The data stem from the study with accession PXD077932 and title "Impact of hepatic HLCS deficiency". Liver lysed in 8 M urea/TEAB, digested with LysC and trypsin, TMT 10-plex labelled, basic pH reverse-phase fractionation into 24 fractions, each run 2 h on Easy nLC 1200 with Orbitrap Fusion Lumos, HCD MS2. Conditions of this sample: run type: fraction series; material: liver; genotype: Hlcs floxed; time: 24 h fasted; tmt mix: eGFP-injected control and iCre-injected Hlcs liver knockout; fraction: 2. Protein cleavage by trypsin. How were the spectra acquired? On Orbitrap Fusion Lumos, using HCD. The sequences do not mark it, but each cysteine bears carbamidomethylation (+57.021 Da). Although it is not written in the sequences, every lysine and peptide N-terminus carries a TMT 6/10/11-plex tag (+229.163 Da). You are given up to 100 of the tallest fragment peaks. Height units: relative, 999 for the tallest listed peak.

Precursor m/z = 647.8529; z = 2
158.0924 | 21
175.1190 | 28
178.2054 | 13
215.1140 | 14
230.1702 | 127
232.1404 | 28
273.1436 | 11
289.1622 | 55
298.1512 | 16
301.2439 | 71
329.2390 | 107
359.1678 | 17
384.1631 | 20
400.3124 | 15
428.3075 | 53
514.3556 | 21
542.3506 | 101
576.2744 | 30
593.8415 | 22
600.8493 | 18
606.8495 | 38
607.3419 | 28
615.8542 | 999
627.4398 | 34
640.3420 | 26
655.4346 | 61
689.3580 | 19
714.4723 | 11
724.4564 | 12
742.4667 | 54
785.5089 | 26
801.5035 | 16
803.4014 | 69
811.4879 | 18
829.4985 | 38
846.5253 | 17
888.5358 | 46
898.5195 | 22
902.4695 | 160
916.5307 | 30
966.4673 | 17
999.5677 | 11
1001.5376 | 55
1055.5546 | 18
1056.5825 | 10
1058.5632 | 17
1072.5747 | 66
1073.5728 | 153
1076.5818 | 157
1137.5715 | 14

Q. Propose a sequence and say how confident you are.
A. VVNISSSM[Oxidation]GR - very high, 99%

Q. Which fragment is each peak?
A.
y1+ +R 175.12
y2+ +G 232.14
y9+ 966.47
b1+ +V 329.24
b2+ +V 428.31
b3+ +N 542.35
b4+ +I 655.43
b5+ +S 742.47
b6+ +S 829.50
b7+ +S 916.53
y1-NH3+ 158.09
y2-NH3+ 215.11
y6-CH4SO+ 576.27
y7-CH4SO+ 689.36
y8-CH4SO+ 803.40
y9-CH4SO+ 902.47
b5-H2O+ 724.46
b6-H2O+ 811.49
b7-H2O+ 898.52
b8-CH4SO+ 999.57
b9-CH4SO+ 1056.58
a1+ 301.24
a2+ 400.31
a3+ 514.36
a4+ 627.44
a5+ 714.47
a6+ 801.50
a7+ 888.54
p-CH4SO++ 615.85
whole tag 230.17

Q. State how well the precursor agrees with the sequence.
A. Error -0.1 ppm vs. calculated m/z 647.8530.

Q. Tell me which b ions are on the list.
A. b1, b2, b3, b4, b5, b6 and b7.